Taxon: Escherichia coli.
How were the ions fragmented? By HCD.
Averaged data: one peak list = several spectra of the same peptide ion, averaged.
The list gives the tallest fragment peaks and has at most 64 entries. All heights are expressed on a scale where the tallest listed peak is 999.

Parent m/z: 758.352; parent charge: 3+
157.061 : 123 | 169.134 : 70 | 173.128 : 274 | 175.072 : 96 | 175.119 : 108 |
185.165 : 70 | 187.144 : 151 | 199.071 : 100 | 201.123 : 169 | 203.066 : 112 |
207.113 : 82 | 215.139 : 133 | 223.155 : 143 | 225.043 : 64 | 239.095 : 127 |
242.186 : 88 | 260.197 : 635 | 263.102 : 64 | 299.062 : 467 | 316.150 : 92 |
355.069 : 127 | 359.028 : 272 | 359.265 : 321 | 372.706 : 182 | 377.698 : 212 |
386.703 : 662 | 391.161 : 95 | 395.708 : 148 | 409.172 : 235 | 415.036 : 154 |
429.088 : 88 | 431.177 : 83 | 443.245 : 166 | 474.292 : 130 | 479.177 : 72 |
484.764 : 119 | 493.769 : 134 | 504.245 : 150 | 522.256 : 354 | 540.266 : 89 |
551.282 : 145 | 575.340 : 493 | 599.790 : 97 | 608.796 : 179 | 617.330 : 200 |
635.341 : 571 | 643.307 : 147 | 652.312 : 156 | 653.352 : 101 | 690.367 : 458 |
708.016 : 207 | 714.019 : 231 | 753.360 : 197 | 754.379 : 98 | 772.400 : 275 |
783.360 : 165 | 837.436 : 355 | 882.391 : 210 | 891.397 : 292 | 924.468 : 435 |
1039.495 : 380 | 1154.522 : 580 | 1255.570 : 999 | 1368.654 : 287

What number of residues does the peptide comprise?
Length: 19 residues.

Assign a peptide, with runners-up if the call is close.
MS[Phospho]DKIIHLTDDSFDTDVLK [0.99]

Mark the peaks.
{"175.072": "internal DS-CO", "187.144": "internal LT-CO", "203.066": "internal DS", "215.139": "internal LT", "242.186": "y2-H2O", "260.197": "y2", "263.102": "internal FD", "316.150": "internal TDV", "359.265": "y3", "431.177": "internal DTDV", "474.292": "y4", "479.177": "internal FDTD", "575.340": "y5", "690.367": "y6", "753.360": "y13++", "837.436": "y7", "924.468": "y8", "1039.495": "y9", "1154.522": "y10", "1255.570": "y11", "1368.654": "y12"}

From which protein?
Thioredoxin 1 (trxA, P0AA25), residues 1 to 19.

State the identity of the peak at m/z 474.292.
Assignment for m/z 474.292: y4, i.e. the last 4 residues (DVLK), charge 1+.